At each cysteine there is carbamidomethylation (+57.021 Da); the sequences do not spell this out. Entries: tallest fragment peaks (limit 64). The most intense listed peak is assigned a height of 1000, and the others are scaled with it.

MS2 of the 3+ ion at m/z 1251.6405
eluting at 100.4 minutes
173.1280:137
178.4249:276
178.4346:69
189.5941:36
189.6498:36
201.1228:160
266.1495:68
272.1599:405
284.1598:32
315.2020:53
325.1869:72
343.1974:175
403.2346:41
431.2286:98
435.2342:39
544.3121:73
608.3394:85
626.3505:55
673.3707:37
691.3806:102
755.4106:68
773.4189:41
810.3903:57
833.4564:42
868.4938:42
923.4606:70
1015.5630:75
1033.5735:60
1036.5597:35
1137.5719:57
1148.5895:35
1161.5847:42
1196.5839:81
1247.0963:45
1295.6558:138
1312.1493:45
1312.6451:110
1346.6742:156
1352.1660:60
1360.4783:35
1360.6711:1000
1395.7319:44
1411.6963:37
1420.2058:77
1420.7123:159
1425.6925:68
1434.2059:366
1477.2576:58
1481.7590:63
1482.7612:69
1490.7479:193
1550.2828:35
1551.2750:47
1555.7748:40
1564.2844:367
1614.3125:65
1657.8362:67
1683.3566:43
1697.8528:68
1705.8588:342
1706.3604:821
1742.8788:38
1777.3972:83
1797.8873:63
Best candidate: TVAAPSVFIFPPS[Formyl]DEQLKSGTASVVCLLNNFYPR (fairly high)
Calculated mass: 3751.8920 Da; Intensity explained: 77%; Precursor neutral mass: 3751.900 Da
Ions assigned: 173.1280 is a2, 201.1228 is b2, 266.1495 is int PSV-H2O, 272.1599 is b3, 284.1598 is int PSV, 315.2020 is a4, 325.1869 is b4-H2O, 343.1974 is b4, 431.2286 is int PSVF, 435.2342 is y3, 544.3121 is int PSVFI, 608.3394 is b7-H2O, 626.3505 is b7, 691.3806 is int PSVFIF, 755.4106 is b8-H2O, 773.4189 is b8, 810.3903 is y6, 868.4938 is b9-H2O, 1015.5630 is b10-H2O, 1033.5735 is b10, 1036.5597 is y8, 1148.5895 is y20++, 1196.5839 is y9, 1295.6558 is y10, 1312.1493 is y23++, 1312.6451 is y23++ isotope, 1352.1660 is y24-NH3++, 1360.6711 is y24++, 1425.6925 is y25-NH3++, 1434.2059 is y25++, 1481.7590 is y12, 1482.7612 is y12 isotope, 1490.7479 is y26++, 1555.7748 is y27-NH3++, 1564.2844 is y27++, 1705.8588 is y30++, 1706.3604 is y30++ isotope, 1797.8873 is y16

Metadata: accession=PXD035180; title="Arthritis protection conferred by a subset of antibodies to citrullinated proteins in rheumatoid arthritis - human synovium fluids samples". Sample source (organism): Homo sapiens. Conditions of this sample: material: synovial fluid, immunoprecipitated; clinical group: rheumatoid arthritis. Protease used: trypsin. Peptides were fragmented with HCD and the spectra were recorded on Orbitrap Fusion Lumos.